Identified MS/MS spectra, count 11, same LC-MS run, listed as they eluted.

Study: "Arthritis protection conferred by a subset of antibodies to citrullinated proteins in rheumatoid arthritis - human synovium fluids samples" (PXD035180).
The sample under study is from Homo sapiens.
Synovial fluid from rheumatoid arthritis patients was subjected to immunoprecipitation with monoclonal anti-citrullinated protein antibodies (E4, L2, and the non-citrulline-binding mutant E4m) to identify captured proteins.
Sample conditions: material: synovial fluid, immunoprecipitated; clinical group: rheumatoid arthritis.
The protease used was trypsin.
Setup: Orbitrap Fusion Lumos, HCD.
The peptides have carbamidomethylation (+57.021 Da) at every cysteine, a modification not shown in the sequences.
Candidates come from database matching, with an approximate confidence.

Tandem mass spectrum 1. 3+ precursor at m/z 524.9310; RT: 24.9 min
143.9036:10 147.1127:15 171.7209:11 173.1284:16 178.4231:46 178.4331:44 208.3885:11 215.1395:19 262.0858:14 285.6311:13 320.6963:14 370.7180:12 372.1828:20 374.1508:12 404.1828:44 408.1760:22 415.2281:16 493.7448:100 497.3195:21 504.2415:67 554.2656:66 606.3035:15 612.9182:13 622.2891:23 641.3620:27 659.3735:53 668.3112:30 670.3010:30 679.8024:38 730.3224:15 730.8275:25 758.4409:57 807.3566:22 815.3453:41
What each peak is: 147.1127: y1 +K, 554.2656: y4 +PYM(ox), 668.3112: y5 +N, 815.3453: y6 +M(ox), 408.1760: y6^2, 659.3735: b6, 758.4409: b7 +V, 641.3620: b6-18, 370.7180: b7-18^2
Hits:
1. KLQSTTVM(ox)NPYM(ox)K [90%]
Formula: C67H113N17O22S2 | Theoretical neutral mass: 1571.7688 Da | Species: Homo sapiens | Residues whose order the peaks leave open: K1-T6, P10-M12

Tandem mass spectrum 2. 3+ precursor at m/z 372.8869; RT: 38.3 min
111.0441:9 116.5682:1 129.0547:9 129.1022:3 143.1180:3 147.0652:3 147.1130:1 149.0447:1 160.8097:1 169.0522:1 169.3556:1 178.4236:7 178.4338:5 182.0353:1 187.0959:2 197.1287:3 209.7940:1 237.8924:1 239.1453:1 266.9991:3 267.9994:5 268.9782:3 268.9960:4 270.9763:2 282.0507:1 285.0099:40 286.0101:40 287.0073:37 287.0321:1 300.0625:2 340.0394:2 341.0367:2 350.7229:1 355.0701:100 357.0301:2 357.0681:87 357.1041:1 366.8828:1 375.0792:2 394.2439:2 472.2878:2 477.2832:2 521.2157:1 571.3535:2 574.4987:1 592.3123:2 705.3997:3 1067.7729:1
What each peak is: 147.1130: y1 +K, 477.2832: y4 +KAM, 239.1453: y4^2, 592.3123: y5 +D, 705.3997: y6 +L, 129.1022: y1-18, 394.2439: b4-18, 366.8828: p-18^3
Hits:
1. QLAVLDKAMK [90%]
Formula: C49H89N13O14S | Theoretical neutral mass: 1115.6373 Da | Species: Homo sapiens | Residues whose order the peaks leave open: Q1-V4, K7-M9

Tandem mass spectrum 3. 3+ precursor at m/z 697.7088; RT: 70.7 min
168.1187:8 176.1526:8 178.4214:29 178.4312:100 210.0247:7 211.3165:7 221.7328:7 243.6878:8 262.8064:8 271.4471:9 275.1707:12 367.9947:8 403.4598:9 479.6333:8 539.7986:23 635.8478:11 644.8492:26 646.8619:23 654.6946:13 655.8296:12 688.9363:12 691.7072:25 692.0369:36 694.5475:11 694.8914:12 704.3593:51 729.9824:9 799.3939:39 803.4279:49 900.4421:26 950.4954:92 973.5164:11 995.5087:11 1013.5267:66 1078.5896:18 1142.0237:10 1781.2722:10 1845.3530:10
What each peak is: 275.1707: y3 +GAK, 704.3593: y7, 803.4279: y8 +V, 950.4954: y9 +F, 1078.5896: y10 +K, 539.7986: y10^2, 646.8619: y12^2 +TL, 654.6946: y18^3, 799.3939: b7, 900.4421: b8 +T, 1013.5267: b9 +L, 644.8492: b11^2 +KF, 995.5087: b9-18, 635.8478: b11-18^2, 691.7072: p-18^3, 692.0369: p-17^3
Hits:
1. EDRALVDTLKFVTQAEGAK [90%]
Formula: C91H151N25O31 | Theoretical neutral mass: 2090.1008 Da | Species: Homo sapiens | Residues whose order the peaks leave open: D2-D7, T13-E16, G17-K19

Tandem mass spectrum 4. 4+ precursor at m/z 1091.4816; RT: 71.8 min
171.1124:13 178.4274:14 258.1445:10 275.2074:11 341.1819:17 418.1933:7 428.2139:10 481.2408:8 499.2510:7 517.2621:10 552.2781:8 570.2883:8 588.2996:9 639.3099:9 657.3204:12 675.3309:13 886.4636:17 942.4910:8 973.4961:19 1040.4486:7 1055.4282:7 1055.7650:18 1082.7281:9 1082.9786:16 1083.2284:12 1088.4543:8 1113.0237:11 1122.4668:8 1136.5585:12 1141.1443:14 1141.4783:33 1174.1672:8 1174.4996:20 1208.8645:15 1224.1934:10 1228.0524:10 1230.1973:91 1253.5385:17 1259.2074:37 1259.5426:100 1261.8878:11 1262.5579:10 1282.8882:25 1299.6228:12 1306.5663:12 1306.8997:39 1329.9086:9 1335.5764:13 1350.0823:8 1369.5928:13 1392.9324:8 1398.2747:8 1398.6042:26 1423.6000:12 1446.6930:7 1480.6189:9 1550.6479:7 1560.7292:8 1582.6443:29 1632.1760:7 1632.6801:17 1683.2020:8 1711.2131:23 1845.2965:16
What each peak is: 275.2074: y2 +KK, 886.4636: y8, 973.4961: y9 +S, 1136.5585: y10 +Y, 1299.6228: y11 +Y, 1446.6930: y12 +F, 1560.7292: y13 +N, 1480.6189: y24^2, 1582.6443: y26^2 +GM(ox), 1055.4282: y26^3, 1632.1760: y27^2 +V, 1088.4543: y27^3, 1711.2131: y29^2 +GT, 1141.1443: y29^3, 1174.1672: y30^3 +V, 1230.1973: y32^3 +PA, 1259.2074: y33^3 +S, 1282.8882: y34^3 +A, 1306.5663: y35^3 +A, 1335.5764: y36^3 +S, 1398.2747: y38^3 +ST, 171.1124: b2 +GI, 258.1445: b3 +S, 517.2621: b6 +TSA, 588.2996: b7 +A, 675.3309: b8 +S, 942.4910: b11 +PAV, 1550.6479: y26-64^2, 341.1819: b4-18, 428.2139: b5-18, 499.2510: b6-18, 570.2883: b7-18, 657.3204: b8-18, 1055.7650: y26^3 isotope, 1141.4783: y29^3 isotope, 1174.4996: y30^3 isotope, 1259.5426: y33^3 isotope, 1306.8997: y35^3 isotope, 1398.6042: y38^3 isotope, 1632.6801: y27^2 isotope
Hits:
1. GISTSAASPAVGTVGM(ox)DM(ox)DEDDDFSKWNFYYSPQSSPDKK [90%]
Formula: C188H276N46O70S2 | Theoretical neutral mass: 4361.8893 Da | Species: Homo sapiens | Residues whose order the peaks leave open: G1-I2, P9-A10, G12-T13, G15-M16, D17-W27, P33-D38

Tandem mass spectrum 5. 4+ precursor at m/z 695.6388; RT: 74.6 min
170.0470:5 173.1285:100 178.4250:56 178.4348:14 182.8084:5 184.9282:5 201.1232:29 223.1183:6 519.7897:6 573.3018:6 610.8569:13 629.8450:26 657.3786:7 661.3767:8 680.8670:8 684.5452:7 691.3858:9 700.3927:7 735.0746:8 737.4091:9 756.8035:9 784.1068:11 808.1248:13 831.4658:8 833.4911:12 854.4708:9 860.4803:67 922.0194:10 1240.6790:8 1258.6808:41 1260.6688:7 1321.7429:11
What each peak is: 833.4911: y7, 1258.6808: y11, 629.8450: y11^2, 922.0194: y17^2, 784.1068: y21^3, 831.4658: y23^3 +AA, 860.4803: y24^3 +S, 201.1232: b2 +SI, 1260.6688: b24^2, 1240.6790: y11-18, 173.1285: a2, 691.3858: p-17^4
Hits:
1. SISAALEHKVSALLTPAEQTGTWKLK [90%]
Formula: C125H207N33O38 | Theoretical neutral mass: 2778.5280 Da | Species: Homo sapiens | Residues whose order the peaks leave open: S1-I2, L6-K9, V10-T15, P16-Q19, T20-K24, L25-K26

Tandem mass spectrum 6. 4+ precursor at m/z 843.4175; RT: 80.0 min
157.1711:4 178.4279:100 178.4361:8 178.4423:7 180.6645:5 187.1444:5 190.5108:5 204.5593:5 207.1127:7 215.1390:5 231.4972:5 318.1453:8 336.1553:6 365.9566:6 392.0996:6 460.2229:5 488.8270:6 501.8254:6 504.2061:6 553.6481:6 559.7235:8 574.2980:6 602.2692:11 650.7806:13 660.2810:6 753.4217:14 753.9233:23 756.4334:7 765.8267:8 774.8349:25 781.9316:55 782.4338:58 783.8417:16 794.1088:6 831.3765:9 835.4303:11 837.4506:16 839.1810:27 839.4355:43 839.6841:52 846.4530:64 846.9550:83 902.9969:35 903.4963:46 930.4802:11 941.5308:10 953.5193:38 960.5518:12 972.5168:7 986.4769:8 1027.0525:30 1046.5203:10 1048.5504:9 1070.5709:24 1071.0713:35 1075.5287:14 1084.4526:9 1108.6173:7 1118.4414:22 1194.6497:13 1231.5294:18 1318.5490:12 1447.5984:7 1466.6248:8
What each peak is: 960.5518: y9, 1194.6497: y11 +SF, 753.4217: y14^2 +PLT, 781.9316: y15^2 +G, 846.4530: y16^2 +E, 902.9969: y17^2 +I, 953.5193: y18^2 +T, 1027.0525: y19^2 +F, 1070.5709: y20^2 +S, 1118.4414: b10, 559.7235: b10^2, 1231.5294: b11 +I, 1318.5490: b12 +S, 783.8417: b14^2 +FT, 1075.5287: b30^3, 837.4506: y16-18^2, 650.7806: b12-18^2, 774.8349: b14-18^2, 831.3765: b15-18^2, 207.1127: a2, 318.1453: internal SFT-18, 336.1553: internal SFT, 753.9233: y14^2 isotope, 782.4338: y15^2 isotope, 846.9550: y16^2 isotope, 903.4963: y17^2 isotope, 1071.0713: y20^2 isotope
Hits:
1. FSDEGTHESQISFTIEGPLTSFGLSNKINSK [90%]
Formula: C148H228N38O52 | Theoretical neutral mass: 3369.6365 Da | Species: Homo sapiens | Residues whose order the peaks leave open: F1-Q10, P18-T20, S21-F22, G23-S30

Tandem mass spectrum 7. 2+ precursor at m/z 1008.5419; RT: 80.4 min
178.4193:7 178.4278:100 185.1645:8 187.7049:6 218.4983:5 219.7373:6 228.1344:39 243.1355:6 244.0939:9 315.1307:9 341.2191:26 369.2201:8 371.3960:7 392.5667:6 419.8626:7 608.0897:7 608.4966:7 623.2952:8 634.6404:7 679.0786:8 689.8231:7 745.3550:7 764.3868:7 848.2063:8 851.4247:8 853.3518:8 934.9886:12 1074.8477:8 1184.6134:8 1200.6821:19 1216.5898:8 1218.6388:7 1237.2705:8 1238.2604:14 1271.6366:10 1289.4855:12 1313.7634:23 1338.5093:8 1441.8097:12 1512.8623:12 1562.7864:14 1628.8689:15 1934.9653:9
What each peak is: 1562.7864: y13, 228.1344: b2 +LN, 341.2191: b3 +I, 1200.6821: b10, 1313.7634: b11 +L, 1441.8097: b12 +Q, 1512.8623: b13 +A, 243.1355: y2-18, 315.1307: internal QAD
Hits:
1. LNILNNNYKILQADQEL [90%]
Formula: C89H146N24O29 | Theoretical neutral mass: 2015.0688 Da | Species: Homo sapiens | Residues whose order the peaks leave open: L1-N2, N5-I10, D14-L17

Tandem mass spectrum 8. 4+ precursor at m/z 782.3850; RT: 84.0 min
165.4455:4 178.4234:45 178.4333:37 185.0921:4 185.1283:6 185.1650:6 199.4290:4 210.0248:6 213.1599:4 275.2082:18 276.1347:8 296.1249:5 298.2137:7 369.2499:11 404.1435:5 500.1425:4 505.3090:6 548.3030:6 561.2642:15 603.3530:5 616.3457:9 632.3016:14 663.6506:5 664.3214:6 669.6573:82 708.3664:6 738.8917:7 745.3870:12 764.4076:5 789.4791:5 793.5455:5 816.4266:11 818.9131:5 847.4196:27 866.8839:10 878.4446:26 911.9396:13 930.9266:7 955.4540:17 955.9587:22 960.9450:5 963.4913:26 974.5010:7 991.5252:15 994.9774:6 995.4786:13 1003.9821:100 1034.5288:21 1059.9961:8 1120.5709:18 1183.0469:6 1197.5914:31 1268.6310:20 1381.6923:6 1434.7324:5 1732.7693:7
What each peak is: 275.2082: y2 +KK, 548.3030: y5 +SAD, 789.4791: y7 +KI, 738.8917: y12^2, 818.9131: y13^2 +C, 847.4196: y14^2 +G, 911.9396: y15^2 +E, 955.4540: y16^2 +S, 1003.9821: y17^2 +P, 669.6573: y17^3, 213.1599: b2 +LV, 616.3457: b5 +FQQ, 878.4446: b7 +FD, 991.5252: b8 +L, 1120.5709: b9 +E, 994.9774: y17-18^2, 1059.9961: y18-17^2, 974.5010: b8-17, 185.1650: a2, 185.0921: internal PS, 276.1347: internal FQ, 955.9587: y16^2 isotope, 995.4786: y17-18^2 isotope
Hits:
1. LVFQQFDLEPSEGCFYDYVKISADKK [99%]
Formula: C144H212N32O44S | Theoretical neutral mass: 3125.5056 Da | Species: Homo sapiens | Residues whose order the peaks leave open: L1-V2, F3-Q5, F6-D7, F15-V19, K20-I21, S22-D24

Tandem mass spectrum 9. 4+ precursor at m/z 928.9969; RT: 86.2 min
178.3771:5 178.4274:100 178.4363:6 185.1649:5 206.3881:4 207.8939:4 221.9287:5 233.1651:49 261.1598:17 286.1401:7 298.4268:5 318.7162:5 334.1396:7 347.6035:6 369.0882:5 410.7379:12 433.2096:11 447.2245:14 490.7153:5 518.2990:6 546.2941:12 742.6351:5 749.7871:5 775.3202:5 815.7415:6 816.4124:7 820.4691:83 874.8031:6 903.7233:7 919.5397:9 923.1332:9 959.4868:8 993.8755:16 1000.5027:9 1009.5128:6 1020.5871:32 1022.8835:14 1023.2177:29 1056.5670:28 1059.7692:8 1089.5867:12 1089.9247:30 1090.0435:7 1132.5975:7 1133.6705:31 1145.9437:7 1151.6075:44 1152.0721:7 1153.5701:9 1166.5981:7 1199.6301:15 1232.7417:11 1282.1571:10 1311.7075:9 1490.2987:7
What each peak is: 820.4691: y7, 410.7379: y7^2, 919.5397: y8 +V, 1020.5871: y9 +T, 1133.6705: y10 +I, 1232.7417: y11 +V, 1311.7075: y23^2, 874.8031: y23^3, 1490.2987: y26^2 +PLF, 993.8755: y26^3, 1022.8835: y27^3 +S, 1056.5670: y28^3 +T, 1089.5867: y29^3 +V, 1132.5975: y30^3 +E, 1151.6075: y31^3 +G, 261.1598: b2 +LF, 447.2245: b4 +GE, 546.2941: b5 +V, 1282.1571: b23-17^2, 233.1651: a2, 518.2990: a5, 286.1401: internal GEV, 334.1396: internal FGE, 433.2096: internal FGEV, 1023.2177: y27^3 isotope, 1089.9247: y29^3 isotope
Hits:
1. LFGEVTSPLFPKPYPNNFETTTVITVPTGYRVK [90%]
Formula: C175H266N40O49 | Theoretical neutral mass: 3711.9552 Da | Species: Homo sapiens | Residues whose order the peaks leave open: L1-F2, P8-F10, P11-T22, P27-K33

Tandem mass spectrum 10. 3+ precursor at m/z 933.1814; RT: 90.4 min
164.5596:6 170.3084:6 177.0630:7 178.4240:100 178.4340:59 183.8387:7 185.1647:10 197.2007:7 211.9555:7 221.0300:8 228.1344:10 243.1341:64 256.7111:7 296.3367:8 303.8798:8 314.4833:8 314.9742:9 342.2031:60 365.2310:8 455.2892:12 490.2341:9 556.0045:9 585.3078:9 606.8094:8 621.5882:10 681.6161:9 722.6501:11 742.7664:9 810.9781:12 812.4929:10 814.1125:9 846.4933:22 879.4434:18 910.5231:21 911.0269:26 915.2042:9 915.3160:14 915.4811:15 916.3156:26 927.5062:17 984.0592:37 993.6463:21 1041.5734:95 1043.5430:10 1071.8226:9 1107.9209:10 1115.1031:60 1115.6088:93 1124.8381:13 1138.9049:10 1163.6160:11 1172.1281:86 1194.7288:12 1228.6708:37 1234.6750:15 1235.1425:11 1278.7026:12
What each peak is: 993.6463: y9, 1194.7288: y11 +SN, 810.9781: y15^2, 846.4933: y16^2 +A, 910.5231: y17^2 +Q, 984.0592: y18^2 +F, 1041.5734: y19^2 +D, 1115.1031: y20^2 +F, 1172.1281: y21^2 +N, 1228.6708: y22^2 +L, 243.1341: b2 +LE, 342.2031: b3 +V, 455.2892: b4 +L, 1163.6160: y21-17^2, 927.5062: p-17^3, 228.1344: internal LN, 490.2341: internal LNFD, 911.0269: y17^2 isotope, 1115.6088: y20^2 isotope
Hits:
1. LEVLNFDFQANAQLSNPKINPLALK [90%]
Formula: C128H205N33O37 | Theoretical neutral mass: 2796.5174 Da | Species: Homo sapiens | Residues whose order the peaks leave open: L1-E2, N11-L14, S15-N16, P17-K25

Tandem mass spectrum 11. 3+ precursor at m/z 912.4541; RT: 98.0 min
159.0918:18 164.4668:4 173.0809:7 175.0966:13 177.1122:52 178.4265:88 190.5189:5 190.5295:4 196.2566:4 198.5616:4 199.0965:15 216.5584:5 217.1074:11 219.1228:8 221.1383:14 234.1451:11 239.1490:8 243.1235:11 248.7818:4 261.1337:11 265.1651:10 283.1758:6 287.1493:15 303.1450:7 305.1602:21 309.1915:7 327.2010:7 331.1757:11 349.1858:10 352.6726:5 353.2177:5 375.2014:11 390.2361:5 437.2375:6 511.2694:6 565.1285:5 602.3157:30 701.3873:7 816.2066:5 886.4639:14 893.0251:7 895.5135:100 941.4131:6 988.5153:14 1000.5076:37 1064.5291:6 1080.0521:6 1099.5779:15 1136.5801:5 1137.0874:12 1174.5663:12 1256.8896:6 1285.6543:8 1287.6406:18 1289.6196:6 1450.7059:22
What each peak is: 234.1451: y2 +SK, 390.2361: y4 +GV, 602.3157: y6 +PD, 701.3873: y7 +V, 886.4639: y9 +GQ, 1000.5076: y10 +N, 1099.5779: y11 +V, 1285.6543: y12 +W, 1137.0874: y21^2, 1174.5663: b11, 1287.6406: b12 +L, 1450.7059: b13 +Y, 1080.0521: y20-17^2, 159.0918: Imm-W
Hits:
1. (pyro)-QGFFPDSVNKALYWVNGQVPDGVSK [90%]
Formula: C127H183N31O37 | Theoretical neutral mass: 2734.3391 Da | Species: Homo sapiens | Residues whose order the peaks leave open: Q1-F4, P5-A11, G17-Q18, P20-D21, G22-V23, S24-K25